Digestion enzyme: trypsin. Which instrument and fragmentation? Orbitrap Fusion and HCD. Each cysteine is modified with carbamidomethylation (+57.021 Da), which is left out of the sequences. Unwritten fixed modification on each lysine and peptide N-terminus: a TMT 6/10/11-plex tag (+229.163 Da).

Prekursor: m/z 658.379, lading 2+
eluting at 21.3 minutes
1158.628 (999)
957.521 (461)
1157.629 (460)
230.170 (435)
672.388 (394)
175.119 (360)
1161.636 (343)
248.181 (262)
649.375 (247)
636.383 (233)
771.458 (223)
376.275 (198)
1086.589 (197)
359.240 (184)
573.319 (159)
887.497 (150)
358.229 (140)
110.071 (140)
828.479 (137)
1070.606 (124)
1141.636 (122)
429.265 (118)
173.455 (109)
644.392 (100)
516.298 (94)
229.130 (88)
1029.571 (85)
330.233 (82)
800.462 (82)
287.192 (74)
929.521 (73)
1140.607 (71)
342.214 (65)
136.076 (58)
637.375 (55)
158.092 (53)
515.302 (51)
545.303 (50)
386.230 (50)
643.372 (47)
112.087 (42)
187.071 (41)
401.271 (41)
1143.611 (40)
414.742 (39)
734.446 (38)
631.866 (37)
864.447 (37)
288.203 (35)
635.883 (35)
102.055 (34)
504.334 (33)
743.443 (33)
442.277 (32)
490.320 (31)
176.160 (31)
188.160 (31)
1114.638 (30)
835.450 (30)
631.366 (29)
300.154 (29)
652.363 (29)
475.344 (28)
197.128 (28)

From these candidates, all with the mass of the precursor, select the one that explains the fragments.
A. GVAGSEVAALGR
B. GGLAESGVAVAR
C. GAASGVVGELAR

Best fit: C
b and y ions matched to peaks: 4 for A, 5 for B and 18 for C.

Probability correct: 99%
Assigned peaks:
y1: 175.119
y3: 359.240
y5: 545.303
y7: 743.443
y8: 800.462
y9: 887.497
y11: 1029.571
b1: 287.192
b2: 358.229
b3: 429.265
b4: 516.298
b5: 573.319
b6: 672.388
b7: 771.458
b8: 828.479
b9: 957.521
b10: 1070.606
b11: 1141.636
y1-NH3: 158.092
y2-NH3: 229.130
y3-NH3: 342.214
a2: 330.233
a3: 401.271
a6: 644.392
a9: 929.521
precursor-H2O(2+): 649.375
internal GE: 187.071
internal GEL: 300.154
immonium E: 102.055
immonium R-NH3: 112.087
cleaved tag: 230.170